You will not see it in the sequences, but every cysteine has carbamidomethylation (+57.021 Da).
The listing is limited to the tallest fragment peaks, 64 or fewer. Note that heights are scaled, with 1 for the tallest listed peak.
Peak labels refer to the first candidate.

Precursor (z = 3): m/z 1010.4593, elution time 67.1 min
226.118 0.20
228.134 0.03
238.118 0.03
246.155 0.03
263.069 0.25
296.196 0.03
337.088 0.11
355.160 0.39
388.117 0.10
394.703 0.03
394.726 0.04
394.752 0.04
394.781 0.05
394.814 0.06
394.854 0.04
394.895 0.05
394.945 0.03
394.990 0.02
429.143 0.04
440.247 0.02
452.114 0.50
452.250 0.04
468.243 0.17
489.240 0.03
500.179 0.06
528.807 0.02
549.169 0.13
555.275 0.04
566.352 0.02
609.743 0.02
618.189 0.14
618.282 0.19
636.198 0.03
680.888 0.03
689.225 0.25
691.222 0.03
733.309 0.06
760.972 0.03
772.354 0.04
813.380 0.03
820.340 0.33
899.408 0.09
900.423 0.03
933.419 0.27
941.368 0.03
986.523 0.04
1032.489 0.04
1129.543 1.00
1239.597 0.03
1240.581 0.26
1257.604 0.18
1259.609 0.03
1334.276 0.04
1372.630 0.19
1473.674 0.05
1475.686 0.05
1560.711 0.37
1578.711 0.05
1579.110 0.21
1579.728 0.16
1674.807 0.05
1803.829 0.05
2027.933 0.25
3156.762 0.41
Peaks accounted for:
246.155	y2 +AR
489.240	y4 +EN
618.282	y5 +E
733.309	y6 +D
820.340	y7 +S
933.419	y8 +L
1032.489	y9 +V
1129.543	y10 +P
1257.604	y11 +Q
1372.630	y12 +D
1473.674	y13 +T
1560.711	y14 +S
2027.933	y18
337.088	b2 +(+42.01)-M(+15.99)M(+15.99)
452.114	b3 +D
549.169	b4 +P
636.198	b5 +S
1239.597	y11-H2O
1240.581	y11-NH3
388.117	b3-CH4SO
618.189	b5-H2O
689.225	b6-H2O
226.118	int(PQ)
263.069	int(M(+15.99)D)
296.196	int(PVV)
355.160	int(PQE)
452.250	int(PSAPV)
468.243	int(PQEI)
555.275	int(PQEIS)
Proposed sequence: (+42.01)-M(+15.99)M(+15.99)DPSAPVVPQEISTDQPVLSDEENAR
P(correct): 99%
Also possible: none in contention
Modifications: acetylation on the N-terminus, oxidation on M1 and oxidation on M2
Calculated mass: 3028.3641 Da
Precursor error: -2.7 ppm
Share of listed intensity explained: 74%
Cleavages seen: 17 of 26
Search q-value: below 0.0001
Observed mass: 3028.356 Da
Order taken from the database: M1-M2, A6-V9, P10-I13, E24-N25, A26-R27

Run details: In terms of species, the sample is from Schistosoma mansoni. Sample conditions: material: esophageal fragment of adult worm; time: adult, 45 days after mouse infection. Enzymatic digestion was performed using trypsin. Spectrometer: Q Exactive HF.